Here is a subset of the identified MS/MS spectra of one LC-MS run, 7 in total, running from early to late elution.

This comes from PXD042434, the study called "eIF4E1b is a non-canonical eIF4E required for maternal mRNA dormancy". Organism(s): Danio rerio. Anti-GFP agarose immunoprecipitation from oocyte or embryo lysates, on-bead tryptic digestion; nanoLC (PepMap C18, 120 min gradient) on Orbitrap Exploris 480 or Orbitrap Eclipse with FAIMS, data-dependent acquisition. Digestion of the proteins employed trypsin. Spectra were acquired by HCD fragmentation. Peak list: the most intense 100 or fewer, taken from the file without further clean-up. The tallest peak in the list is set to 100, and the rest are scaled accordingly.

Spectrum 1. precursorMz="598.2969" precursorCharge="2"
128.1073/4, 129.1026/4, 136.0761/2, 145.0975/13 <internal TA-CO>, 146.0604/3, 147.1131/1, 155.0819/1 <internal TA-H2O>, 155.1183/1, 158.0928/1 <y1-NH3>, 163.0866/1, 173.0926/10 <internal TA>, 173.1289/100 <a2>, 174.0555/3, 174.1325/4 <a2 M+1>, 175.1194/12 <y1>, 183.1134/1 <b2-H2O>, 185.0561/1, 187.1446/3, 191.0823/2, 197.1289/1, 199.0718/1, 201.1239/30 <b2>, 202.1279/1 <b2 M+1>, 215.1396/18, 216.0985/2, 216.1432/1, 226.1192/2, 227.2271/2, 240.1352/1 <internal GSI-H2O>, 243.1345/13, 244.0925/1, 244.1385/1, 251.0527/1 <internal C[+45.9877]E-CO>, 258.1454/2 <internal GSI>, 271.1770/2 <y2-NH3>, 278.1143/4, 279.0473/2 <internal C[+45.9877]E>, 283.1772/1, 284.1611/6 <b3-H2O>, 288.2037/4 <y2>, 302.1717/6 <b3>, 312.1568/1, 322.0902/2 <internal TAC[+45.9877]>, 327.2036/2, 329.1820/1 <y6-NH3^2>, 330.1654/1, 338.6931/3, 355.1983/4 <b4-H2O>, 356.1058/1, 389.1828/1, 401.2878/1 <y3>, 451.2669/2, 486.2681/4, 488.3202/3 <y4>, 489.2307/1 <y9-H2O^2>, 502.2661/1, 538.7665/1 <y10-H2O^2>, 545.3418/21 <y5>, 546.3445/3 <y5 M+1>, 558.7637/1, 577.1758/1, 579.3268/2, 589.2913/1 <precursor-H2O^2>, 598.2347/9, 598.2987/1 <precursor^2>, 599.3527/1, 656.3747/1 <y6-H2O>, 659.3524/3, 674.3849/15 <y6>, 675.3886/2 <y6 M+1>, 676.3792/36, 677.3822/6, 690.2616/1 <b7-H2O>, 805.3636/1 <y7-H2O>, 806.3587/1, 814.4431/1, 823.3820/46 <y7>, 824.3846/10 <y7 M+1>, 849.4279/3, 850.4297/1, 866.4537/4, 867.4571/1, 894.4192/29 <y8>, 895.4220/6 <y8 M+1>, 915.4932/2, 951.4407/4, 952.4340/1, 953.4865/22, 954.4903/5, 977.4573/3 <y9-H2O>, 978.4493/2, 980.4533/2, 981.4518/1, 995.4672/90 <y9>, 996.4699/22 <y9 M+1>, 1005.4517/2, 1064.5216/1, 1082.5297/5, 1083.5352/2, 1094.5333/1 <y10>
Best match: TVTAC[+45.9877]EGSILR
Estimated confidence: fairly high, 90%
Observed mass: 1194.579 Da

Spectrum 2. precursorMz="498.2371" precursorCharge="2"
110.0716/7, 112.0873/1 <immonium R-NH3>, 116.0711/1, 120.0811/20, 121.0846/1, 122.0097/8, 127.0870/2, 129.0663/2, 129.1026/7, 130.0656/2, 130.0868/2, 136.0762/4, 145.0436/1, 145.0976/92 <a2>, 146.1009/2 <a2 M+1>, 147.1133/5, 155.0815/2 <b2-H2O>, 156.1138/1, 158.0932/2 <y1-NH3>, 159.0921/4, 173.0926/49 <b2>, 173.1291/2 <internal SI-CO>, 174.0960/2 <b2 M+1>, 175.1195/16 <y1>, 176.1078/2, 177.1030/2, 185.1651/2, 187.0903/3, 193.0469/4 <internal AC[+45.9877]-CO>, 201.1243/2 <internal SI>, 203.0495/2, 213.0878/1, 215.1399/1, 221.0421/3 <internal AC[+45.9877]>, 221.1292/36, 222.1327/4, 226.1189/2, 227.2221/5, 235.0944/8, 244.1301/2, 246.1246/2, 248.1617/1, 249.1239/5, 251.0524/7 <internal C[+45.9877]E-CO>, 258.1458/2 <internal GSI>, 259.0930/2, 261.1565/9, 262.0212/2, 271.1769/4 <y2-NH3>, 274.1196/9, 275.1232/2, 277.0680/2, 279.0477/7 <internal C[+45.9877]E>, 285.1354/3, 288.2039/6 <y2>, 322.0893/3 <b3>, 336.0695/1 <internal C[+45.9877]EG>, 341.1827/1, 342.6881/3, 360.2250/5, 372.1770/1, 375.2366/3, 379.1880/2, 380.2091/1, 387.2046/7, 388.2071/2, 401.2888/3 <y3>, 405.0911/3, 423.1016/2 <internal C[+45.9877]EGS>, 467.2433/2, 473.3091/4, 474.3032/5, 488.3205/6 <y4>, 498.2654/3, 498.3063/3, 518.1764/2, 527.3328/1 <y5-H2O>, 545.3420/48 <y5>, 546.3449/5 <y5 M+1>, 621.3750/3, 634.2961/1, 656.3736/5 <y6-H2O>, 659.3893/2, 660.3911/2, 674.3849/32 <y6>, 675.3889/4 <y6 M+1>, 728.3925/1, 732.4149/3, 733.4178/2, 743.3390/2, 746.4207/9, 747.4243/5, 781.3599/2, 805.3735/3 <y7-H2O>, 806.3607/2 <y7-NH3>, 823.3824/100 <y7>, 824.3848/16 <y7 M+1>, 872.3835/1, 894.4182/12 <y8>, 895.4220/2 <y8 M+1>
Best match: TAC[+45.9877]EGSILR
Estimated confidence: fairly high, 90%
Observed mass: 994.460 Da

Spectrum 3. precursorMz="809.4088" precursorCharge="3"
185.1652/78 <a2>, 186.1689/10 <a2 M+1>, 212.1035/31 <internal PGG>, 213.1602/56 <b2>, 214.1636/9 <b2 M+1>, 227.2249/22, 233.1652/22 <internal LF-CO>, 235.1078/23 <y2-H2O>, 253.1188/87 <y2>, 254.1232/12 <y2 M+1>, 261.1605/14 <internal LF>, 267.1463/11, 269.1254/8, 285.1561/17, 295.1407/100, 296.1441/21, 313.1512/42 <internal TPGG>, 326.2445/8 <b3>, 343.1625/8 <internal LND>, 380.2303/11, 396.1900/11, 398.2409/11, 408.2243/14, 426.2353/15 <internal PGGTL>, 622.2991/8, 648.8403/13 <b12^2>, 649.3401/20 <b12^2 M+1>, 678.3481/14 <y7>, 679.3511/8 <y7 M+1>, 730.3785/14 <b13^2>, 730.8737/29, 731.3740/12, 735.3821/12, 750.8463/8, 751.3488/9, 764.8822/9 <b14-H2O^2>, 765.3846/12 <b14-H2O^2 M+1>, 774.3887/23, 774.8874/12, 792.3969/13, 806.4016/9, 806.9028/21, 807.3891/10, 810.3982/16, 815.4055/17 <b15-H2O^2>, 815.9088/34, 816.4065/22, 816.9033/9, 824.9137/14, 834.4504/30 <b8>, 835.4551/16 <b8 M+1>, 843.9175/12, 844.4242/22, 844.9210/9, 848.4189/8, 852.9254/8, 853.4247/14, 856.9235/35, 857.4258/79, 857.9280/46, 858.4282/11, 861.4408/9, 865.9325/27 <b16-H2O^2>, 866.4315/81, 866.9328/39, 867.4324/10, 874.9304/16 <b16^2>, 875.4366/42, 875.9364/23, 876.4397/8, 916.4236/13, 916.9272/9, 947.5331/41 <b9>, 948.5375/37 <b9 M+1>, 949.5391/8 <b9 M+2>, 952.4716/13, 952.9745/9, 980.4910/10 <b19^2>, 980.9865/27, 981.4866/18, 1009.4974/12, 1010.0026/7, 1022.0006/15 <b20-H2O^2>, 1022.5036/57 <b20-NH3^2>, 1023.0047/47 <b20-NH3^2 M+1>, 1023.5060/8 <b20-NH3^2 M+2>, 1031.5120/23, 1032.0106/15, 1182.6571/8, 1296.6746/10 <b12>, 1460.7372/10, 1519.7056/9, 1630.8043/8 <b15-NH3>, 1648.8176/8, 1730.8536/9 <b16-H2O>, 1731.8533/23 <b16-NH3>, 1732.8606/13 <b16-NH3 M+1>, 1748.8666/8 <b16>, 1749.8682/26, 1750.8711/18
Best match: VILNDAAHLPHDYSTTPGGTLFS
Estimated confidence: high, 99%
Cleavages seen: 9 of 22 | From protein: Eukaryotic translation initiation factor 4E-binding protein 1 (eif4ebp1, Q6PFS8) | Protein's organism: Danio rerio | Observed mass: 2425.205 Da | Order taken from the database: V1-I2, N4-H8, P10-D12, S14-T16, P17-G19, T20-L21, F22-S23

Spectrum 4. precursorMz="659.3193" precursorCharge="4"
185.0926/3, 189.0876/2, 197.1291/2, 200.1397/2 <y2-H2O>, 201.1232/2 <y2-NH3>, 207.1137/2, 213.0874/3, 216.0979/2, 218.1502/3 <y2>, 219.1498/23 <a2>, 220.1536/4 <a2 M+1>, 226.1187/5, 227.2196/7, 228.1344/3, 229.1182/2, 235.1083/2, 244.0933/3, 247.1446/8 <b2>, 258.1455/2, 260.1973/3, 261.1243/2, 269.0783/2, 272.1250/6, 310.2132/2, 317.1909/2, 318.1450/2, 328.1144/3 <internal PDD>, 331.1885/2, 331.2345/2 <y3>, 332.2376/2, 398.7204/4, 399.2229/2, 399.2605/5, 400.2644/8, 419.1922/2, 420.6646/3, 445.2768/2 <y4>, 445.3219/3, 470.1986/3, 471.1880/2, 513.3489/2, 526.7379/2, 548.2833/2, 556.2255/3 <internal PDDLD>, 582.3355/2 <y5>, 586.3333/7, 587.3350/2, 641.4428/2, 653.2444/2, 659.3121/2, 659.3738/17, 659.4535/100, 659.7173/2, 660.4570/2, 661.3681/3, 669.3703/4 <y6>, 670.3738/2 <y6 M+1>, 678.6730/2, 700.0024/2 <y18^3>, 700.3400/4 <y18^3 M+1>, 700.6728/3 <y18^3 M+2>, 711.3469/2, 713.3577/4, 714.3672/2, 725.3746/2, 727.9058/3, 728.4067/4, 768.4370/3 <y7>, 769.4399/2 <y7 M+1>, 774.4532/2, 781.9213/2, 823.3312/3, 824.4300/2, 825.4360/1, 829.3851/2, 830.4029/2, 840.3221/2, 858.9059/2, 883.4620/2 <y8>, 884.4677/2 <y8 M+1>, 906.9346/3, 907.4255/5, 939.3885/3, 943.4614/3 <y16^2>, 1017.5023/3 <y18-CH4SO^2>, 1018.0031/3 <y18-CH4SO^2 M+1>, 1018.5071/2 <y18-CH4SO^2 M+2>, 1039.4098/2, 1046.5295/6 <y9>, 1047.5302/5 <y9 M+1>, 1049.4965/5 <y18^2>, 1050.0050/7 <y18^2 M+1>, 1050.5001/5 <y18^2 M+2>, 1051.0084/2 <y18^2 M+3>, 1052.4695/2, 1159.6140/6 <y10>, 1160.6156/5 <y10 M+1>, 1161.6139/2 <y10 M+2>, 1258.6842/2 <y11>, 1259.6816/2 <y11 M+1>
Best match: VFSTTPDDLDM[Oxidation]HVIYDVSHNIAK as its M+1 isotope
Estimated confidence: high, 98%
Cleavages seen: 13 of 22 | From protein: RNA-splicing ligase RtcB homolog (rtcb, Q6NZS4) | Protein's organism: Danio rerio | Observed mass: 2633.248 Da (M+1 peak) | Order taken from the database: V1-F2, S3-T5, P6-D7, D8-H12, A22-K23

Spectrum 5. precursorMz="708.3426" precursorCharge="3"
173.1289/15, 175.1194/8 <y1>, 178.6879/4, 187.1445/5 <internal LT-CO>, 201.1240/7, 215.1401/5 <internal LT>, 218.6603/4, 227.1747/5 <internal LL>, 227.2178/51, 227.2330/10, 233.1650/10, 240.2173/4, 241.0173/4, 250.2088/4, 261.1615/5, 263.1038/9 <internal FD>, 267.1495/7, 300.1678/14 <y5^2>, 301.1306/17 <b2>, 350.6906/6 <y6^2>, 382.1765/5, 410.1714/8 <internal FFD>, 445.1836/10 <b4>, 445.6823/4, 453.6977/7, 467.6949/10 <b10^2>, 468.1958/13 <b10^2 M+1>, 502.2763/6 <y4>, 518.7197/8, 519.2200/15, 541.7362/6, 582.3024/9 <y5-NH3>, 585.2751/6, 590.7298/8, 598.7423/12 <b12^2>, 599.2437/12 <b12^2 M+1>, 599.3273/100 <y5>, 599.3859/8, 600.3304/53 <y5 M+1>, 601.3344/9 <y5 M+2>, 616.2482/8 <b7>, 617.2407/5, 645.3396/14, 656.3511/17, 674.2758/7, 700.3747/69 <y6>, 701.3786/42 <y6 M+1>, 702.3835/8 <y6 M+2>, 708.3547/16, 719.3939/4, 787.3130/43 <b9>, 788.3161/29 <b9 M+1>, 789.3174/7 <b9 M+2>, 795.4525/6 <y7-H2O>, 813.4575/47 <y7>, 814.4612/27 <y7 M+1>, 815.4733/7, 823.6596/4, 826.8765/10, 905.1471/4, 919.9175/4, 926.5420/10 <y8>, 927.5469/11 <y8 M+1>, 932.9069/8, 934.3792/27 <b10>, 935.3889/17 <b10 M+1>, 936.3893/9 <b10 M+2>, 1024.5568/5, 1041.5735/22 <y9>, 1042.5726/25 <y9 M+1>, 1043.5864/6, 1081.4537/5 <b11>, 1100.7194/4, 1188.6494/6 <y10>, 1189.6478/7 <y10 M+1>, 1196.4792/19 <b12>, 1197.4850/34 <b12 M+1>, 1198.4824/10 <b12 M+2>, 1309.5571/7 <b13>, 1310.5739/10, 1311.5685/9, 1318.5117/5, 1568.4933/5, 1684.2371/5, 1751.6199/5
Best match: YHGSGGGGNFFDLLTPNNVR as its M+1 isotope
Estimated confidence: high, 99%
Cleavages seen: 12 of 19 | From protein: Rapunzel 5 (rpz5, A8KB57) | Protein's organism: Danio rerio | Observed mass: 2122.006 Da (M+1 peak) | Order taken from the database: Y1-H2, G3-S4, G8-N9, N17-V19

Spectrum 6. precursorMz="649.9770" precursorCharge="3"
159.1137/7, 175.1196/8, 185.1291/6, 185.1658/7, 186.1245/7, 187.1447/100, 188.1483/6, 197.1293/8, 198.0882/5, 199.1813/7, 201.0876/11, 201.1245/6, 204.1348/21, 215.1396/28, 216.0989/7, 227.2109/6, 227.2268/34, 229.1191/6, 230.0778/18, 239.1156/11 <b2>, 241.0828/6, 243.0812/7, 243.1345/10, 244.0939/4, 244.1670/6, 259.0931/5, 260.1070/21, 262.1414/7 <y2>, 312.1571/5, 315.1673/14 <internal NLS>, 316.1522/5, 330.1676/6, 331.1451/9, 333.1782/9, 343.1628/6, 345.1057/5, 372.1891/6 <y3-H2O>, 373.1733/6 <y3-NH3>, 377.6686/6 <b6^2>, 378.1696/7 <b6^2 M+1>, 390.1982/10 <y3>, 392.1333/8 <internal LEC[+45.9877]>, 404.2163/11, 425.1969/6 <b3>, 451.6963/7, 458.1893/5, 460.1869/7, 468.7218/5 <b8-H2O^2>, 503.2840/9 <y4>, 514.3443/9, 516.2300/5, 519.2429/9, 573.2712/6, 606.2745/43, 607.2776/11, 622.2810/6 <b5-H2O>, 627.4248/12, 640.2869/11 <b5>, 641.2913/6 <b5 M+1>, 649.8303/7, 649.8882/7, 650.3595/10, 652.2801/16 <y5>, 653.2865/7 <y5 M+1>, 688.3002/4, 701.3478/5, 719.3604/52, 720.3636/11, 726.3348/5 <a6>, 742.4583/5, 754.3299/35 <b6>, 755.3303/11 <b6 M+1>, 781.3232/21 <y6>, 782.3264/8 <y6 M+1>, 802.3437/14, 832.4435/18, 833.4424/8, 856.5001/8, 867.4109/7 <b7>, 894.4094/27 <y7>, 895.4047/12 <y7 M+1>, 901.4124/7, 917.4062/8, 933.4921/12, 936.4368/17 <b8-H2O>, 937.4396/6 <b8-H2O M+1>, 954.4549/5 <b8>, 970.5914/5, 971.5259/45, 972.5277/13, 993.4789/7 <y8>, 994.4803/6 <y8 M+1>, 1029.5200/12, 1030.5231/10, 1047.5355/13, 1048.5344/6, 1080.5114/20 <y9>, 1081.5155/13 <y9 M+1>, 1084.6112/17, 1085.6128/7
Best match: HTWTNNLSVLEC[+45.9877]LQDK as its M+1 isotope
Estimated confidence: fairly high, 90%
From protein: Golgi apparatus protein 1 (glg1b, Q0P419) | Protein's organism: Danio rerio | Observed mass: 1946.909 Da (M+1 peak)

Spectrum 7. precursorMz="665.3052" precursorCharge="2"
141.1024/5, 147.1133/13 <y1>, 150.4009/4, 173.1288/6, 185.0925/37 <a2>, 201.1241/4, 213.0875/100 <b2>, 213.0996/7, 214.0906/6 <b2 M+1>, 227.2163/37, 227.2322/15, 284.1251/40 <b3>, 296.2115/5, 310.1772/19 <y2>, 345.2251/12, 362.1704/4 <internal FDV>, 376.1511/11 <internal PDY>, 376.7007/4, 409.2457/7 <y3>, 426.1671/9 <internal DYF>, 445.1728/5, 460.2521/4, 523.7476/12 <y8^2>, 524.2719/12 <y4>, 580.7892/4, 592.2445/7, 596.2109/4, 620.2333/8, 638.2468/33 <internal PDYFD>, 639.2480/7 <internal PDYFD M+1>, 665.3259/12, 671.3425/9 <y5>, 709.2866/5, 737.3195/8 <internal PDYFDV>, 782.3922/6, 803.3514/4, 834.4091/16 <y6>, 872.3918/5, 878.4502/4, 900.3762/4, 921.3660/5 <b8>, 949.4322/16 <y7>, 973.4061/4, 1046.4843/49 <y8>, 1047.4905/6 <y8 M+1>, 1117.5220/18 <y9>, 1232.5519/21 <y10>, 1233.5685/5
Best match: PDAPDYFDVYK
Estimated confidence: high, 99%
Cleavages seen: 10 of 10 | From protein: ZAR1-like protein (zar1l, E5LCR6) | Protein's organism: Danio rerio | Observed mass: 1328.596 Da | Order taken from the database: none